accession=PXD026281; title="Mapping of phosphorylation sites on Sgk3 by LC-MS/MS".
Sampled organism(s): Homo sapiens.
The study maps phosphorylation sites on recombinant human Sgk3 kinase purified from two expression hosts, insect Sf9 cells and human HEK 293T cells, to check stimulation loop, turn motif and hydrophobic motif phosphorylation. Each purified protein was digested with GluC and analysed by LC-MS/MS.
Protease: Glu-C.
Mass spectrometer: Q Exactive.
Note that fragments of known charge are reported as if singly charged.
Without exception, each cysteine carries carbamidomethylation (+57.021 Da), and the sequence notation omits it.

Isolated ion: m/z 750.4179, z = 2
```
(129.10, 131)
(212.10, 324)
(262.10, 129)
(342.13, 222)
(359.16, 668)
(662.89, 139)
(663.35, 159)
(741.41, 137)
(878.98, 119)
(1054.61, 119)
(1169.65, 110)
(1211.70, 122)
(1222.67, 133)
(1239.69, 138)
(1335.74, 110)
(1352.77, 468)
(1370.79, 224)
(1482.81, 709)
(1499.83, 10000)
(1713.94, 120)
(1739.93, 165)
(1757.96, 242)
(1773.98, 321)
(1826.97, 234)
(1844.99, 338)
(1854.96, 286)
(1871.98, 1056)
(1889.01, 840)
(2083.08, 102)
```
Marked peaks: [(1054.61, "b9"), (1239.69, "b11"), (1352.77, "b12"), (1222.67, "b11-NH3"), (1335.74, "b12-NH3"), (1211.70, "a11"), (741.41, "p-H2O 2+"), (1499.83, "p")]
ID: VQRERVSAKNALE (confidence 90%)
Mods: none; Mass error: -0.2 ppm; Intensity explained: 63%; Cleavages seen: 3 of 12; Taxon: Homo sapiens